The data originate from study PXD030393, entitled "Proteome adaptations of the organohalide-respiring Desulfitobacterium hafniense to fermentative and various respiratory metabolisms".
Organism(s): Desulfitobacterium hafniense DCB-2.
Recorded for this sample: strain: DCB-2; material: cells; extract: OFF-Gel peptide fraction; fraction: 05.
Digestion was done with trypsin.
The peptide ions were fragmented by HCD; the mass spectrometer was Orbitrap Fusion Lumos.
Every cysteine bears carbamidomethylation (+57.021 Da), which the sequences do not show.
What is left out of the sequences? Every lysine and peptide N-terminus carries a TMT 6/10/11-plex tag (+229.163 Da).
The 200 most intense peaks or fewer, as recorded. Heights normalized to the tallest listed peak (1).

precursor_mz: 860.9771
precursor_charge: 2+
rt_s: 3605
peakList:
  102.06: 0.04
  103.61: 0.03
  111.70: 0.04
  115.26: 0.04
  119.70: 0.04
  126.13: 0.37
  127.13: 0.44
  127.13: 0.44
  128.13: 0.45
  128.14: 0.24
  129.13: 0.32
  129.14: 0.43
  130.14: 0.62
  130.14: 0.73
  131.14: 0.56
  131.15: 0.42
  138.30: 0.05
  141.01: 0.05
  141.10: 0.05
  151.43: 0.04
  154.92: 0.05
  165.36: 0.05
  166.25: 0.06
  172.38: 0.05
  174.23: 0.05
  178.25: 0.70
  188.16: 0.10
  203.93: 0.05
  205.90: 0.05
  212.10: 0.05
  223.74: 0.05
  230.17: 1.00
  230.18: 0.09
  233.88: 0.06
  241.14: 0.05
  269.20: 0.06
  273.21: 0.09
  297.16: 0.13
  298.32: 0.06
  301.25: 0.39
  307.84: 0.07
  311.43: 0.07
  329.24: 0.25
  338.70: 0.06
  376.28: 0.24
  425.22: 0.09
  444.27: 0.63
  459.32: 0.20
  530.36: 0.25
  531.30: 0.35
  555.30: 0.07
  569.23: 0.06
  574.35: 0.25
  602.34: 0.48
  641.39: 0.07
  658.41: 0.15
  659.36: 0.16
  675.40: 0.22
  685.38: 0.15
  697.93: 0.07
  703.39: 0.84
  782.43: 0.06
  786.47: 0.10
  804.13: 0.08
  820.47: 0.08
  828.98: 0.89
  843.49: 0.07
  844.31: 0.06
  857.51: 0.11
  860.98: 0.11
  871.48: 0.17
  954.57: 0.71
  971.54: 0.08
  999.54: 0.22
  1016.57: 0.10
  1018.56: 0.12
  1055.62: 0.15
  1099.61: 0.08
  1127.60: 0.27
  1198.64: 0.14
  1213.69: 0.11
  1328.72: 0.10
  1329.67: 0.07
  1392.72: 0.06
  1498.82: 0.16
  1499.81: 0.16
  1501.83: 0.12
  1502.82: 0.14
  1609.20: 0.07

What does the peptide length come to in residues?
Residues: 12.

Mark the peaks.
y1	376.28
y7	1018.56
y11	1392.72
b1	329.24
b2	444.27
b3	531.30
b4	602.34
b5	703.39
b7	871.48
b8	999.54
b9	1127.60
b10	1198.64
y2-CH4SO	459.32
y3-CH4SO	530.36
y4-CH4SO	658.41
y5-CH4SO	786.47
y6-CH4SO	857.51
y7-CH4SO	954.57
y8-CH4SO	1055.62
y10-CH4SO	1213.69
y11-CH4SO	1328.72
b5-H2O	685.38
b6-H2O	782.43
a1	301.25
a4	574.35
a5	675.40
a7	843.49
a8	971.54
a9	1099.61
p-CH4SO++	828.98
p++	860.98
internal-PAQ	297.16
internal-PAQQ	425.22
intact tag	230.17
tag reporter	126.13
tag reporter	127.13
tag reporter	127.13
tag reporter	128.13
tag reporter	128.14
tag reporter	129.13
tag reporter	129.14
tag reporter	130.14
tag reporter	130.14
tag reporter	131.14
tag reporter	131.15

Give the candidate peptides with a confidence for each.
VDSATPAQQAM[Oxidation]K
Reliability: 99%

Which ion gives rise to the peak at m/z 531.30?
For m/z 531.30, the assignment is b3: the first 3 residues (VDS), charge 1+.

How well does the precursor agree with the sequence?
With a calculated m/z of 860.9688, the error comes to +9.6 ppm.